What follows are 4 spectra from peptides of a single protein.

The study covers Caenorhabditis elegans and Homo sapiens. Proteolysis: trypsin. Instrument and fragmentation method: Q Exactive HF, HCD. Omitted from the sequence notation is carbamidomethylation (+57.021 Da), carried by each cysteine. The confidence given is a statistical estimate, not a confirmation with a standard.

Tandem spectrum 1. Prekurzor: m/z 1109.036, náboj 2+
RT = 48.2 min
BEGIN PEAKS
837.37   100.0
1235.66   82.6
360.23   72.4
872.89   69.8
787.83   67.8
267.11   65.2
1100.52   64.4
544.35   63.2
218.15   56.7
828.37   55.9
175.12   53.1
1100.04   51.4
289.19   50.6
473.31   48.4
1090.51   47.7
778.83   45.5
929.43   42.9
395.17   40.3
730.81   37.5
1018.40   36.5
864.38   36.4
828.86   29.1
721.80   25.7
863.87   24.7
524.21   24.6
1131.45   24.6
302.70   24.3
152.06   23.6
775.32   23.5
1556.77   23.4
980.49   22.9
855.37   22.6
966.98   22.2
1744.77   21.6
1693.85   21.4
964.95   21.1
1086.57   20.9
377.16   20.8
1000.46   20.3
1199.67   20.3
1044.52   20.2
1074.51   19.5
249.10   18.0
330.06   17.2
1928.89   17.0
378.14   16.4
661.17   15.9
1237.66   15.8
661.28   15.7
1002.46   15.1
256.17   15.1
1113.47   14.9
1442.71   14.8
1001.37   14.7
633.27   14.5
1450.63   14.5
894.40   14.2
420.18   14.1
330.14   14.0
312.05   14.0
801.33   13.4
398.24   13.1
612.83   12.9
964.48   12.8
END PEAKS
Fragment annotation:
218.15 y2
289.19 y3
360.23 y4
473.31 y5
544.35 y6
1199.67 y12
1693.85 y16
1044.52 y19 2+
267.11 b2
395.17 b3
524.21 b4
775.32 b6
1018.40 b8
730.81 b12 2+
787.83 b13 2+
837.37 b14 2+
1744.77 b15
872.89 b15 2+
929.43 b16 2+
1928.89 b17
964.95 b17 2+
1000.46 b18 2+
966.98 y18-H2O 2+
249.10 b2-H2O
377.16 b3-H2O
378.14 b3-NH3
1001.37 b8-NH3
1113.47 b9-H2O
721.80 b12-H2O 2+
778.83 b13-H2O 2+
828.37 b14-H2O 2+
828.86 b14-NH3 2+
863.87 b15-H2O 2+
864.38 b15-NH3 2+
1100.04 precursor-H2O 2+
1100.52 precursor-NH3 2+
398.24 int NVAL
Top hit: EHQEHNNELNSQNVALAAAK, 99%

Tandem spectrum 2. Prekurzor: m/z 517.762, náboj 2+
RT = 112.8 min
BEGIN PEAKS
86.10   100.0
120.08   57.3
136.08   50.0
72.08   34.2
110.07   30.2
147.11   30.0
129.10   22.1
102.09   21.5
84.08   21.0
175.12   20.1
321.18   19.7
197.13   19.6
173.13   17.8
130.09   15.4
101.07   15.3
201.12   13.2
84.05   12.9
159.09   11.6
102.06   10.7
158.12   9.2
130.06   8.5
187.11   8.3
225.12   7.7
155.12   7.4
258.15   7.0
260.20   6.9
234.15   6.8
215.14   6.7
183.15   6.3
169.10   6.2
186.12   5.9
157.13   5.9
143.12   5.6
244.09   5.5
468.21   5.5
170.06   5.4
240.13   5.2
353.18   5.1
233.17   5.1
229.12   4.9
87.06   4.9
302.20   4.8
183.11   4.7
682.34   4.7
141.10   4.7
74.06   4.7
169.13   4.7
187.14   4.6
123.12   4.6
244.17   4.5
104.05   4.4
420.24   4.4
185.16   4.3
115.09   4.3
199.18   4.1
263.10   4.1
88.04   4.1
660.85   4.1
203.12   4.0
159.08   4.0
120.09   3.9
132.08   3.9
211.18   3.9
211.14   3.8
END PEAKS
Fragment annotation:
147.11 y1
234.15 y2
321.18 y3
420.24 y4
682.34 y6
225.12 b2
353.18 b3
468.21 b4
129.10 y1-H2O
130.09 y1-NH3
84.05 a1
197.13 a2
169.10 int VS-H2O
187.11 int VS
244.09 int QD
263.10 int DF
72.08 V immonium
84.08 K-NH3 immonium
86.10 L/I immonium
88.04 D immonium
101.07 Q immonium
120.08 F immonium
Top hit: [-17.0265]-QLQDFVSSK, 99%

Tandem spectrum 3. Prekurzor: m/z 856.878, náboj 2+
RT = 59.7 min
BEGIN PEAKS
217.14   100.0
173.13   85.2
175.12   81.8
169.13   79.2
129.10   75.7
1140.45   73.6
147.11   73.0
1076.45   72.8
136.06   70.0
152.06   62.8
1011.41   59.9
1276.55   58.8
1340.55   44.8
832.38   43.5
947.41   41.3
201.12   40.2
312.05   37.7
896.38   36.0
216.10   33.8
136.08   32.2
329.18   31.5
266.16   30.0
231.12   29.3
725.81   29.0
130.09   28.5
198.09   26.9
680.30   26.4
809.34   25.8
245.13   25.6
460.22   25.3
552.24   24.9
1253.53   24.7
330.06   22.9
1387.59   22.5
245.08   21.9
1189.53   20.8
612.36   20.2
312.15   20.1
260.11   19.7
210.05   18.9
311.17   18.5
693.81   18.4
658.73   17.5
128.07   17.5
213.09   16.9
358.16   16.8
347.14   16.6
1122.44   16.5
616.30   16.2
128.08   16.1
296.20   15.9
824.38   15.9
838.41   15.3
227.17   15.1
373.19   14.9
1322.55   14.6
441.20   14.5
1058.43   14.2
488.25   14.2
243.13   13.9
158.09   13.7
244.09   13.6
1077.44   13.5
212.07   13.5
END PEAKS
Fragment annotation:
175.12 y1
552.24 y4
680.30 y5
809.34 y6
896.38 y7
1011.41 y8
1140.45 y9
1253.53 y10
1340.55 y11
245.13 b2
373.19 b3
460.22 b4
158.09 y1-NH3
616.30 y5-CH4SO
832.38 y7-CH4SO
947.41 y8-CH4SO
1122.44 y9-H2O
1189.53 y10-CH4SO
1276.55 y11-CH4SO
1322.55 y11-H2O
725.81 y12-H2O 2+
217.14 a2
311.17 int QSL-H2O
329.18 int QSL
347.14 int MQS
Top hit: LMQSLEDSEQTM[+15.9949]ER, 99%

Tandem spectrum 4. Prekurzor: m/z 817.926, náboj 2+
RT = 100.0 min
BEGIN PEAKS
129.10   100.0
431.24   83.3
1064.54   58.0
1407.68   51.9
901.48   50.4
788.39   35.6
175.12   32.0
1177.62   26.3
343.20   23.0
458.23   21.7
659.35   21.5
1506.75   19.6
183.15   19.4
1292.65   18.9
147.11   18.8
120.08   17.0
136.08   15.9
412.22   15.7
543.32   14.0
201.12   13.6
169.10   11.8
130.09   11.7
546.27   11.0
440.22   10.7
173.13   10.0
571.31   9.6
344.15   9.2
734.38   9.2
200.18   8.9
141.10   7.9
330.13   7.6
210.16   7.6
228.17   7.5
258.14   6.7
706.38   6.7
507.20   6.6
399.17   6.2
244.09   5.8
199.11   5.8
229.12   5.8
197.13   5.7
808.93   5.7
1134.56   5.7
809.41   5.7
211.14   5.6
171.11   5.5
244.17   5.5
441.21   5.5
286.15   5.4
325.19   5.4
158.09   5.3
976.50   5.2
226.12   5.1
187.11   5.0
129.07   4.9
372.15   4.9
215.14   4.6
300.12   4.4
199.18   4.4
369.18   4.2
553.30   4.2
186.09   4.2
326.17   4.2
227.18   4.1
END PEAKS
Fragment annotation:
175.12 y1
431.24 y4
546.27 y5
659.35 y6
788.39 y7
901.48 y8
1064.54 y9
1177.62 y10
1292.65 y11
1407.68 y12
1506.75 y13
228.17 b2
343.20 b3
458.23 b4
571.31 b5
734.38 b6
976.50 b8
158.09 y1-NH3
286.15 y2-NH3
210.16 b2-H2O
211.14 b2-NH3
325.19 b3-H2O
326.17 b3-NH3
440.22 b4-H2O
553.30 b5-H2O
200.18 a2
543.32 a5
706.38 a6
808.93 precursor-H2O 2+
809.41 precursor-NH3 2+
129.07 int GA
201.12 int DL-CO
229.12 int DL
244.09 int DGA
330.13 int VDD
344.15 int DDL
372.15 int DGAQ
136.08 Y immonium
Top hit: KVDDLYLELDGAQR, 99%

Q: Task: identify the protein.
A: Myosin-2 (myo-2, P12845, Caenorhabditis elegans).